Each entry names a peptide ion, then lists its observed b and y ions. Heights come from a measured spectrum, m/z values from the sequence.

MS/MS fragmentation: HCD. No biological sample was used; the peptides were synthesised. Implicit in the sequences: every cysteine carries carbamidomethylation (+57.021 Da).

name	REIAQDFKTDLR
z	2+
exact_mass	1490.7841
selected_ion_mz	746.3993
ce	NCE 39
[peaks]
- 175.119: 300 y1
- 286.151: 40 b2
- 288.203: 999 y2
- 399.235: 20 b3
- 403.230: 20 y3
- 470.272: 30 b4
- 504.278: 20 y4
- 598.331: 40 b5
- 602.801: 30 b10²⁺
- 632.373: 10 y5
- 713.358: 300 b6
- 779.441: 100 y6
- 860.426: 40 b7
- 894.468: 20 y7
- 988.521: 20 b8
- 1022.527: 20 y8
- 1093.564: 30 y9
- 1204.596: 190 b10
- 1206.648: 30 y10
- 1335.690: 30 y11
$$$$

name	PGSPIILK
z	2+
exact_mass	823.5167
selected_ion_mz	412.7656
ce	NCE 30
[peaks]
- 147.113: 649 y1
- 155.081: 470 b2
- 242.114: 470 b3
- 260.197: 490 y2
- 292.213: 60 y5²⁺
- 335.729: 20 y6²⁺
- 339.166: 120 b4
- 373.281: 270 y3
- 452.250: 699 b5
- 486.365: 50 y4
- 565.334: 360 b6
- 583.418: 400 y5
- 670.450: 290 y6
- 678.419: 40 b7
- 727.471: 999 y7
$$$$

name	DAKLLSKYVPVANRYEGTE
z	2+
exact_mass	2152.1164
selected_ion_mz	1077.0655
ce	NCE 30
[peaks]
- 315.166: 150 b3
- 428.250: 529 b4
- 541.334: 360 b5
- 628.366: 150 b6
- 754.337: 30 y6
- 756.461: 180 b7
- 763.386: 10 y13²⁺
- 778.451: 40 b14²⁺
- 859.983: 20 b15²⁺
- 863.444: 40 y15²⁺
- 868.380: 50 y7
- 919.525: 200 b8
- 919.986: 80 y16²⁺
- 924.504: 130 b16²⁺
- 939.417: 70 y8
- 953.015: 30 b17²⁺
- 984.033: 80 y17²⁺
- 1003.539: 50 b18²⁺
- 1018.593: 400 b9
- 1019.552: 270 y18²⁺
- 1038.485: 20 y9
- 1135.538: 999 y10
- 1214.714: 20 b11
- 1234.606: 260 y11
- 1397.670: 260 y12
- 1525.765: 40 y13
- 1612.797: 50 y14
$$$$

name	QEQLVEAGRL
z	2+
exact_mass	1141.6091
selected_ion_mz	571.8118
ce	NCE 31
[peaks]
- 258.108: 150 b2
- 345.224: 130 y3
- 386.167: 90 b3
- 416.262: 320 y4
- 506.265: 190 b9²⁺
- 545.304: 999 y5
- 644.373: 919 y6
- 757.457: 470 y7
- 885.515: 549 y8
$$$$

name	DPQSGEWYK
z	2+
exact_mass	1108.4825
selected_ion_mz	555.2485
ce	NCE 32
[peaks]
- 147.113: 340 y1
- 213.087: 310 b2
- 310.176: 529 y2
- 313.153: 50 y4²⁺
- 341.146: 180 b3
- 428.178: 80 b4
- 449.209: 20 y7²⁺
- 485.199: 30 b5
- 496.255: 360 y3
- 497.735: 659 y8²⁺
- 614.242: 50 b6
- 625.298: 70 y4
- 682.320: 390 y5
- 769.352: 999 y6
- 800.321: 40 b7
- 897.410: 260 y7
- 963.384: 10 b8
- 994.463: 10 y8
$$$$

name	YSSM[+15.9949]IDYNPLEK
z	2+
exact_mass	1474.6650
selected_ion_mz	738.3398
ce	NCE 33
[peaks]
- 147.113: 210 y1
- 251.103: 180 b2
- 276.155: 270 y2
- 338.135: 70 b3
- 389.239: 50 y3
- 485.170: 160 b4
- 486.292: 999 y4
- 569.776: 50 y9²⁺
- 598.254: 70 b5
- 600.335: 300 y5
- 613.292: 30 y10²⁺
- 713.281: 30 b6
- 763.398: 380 y6
- 878.425: 849 y7
- 990.387: 60 b8
- 991.509: 639 y8
- 1138.545: 90 y9
- 1225.577: 100 y10
- 1312.609: 70 y11
$$$$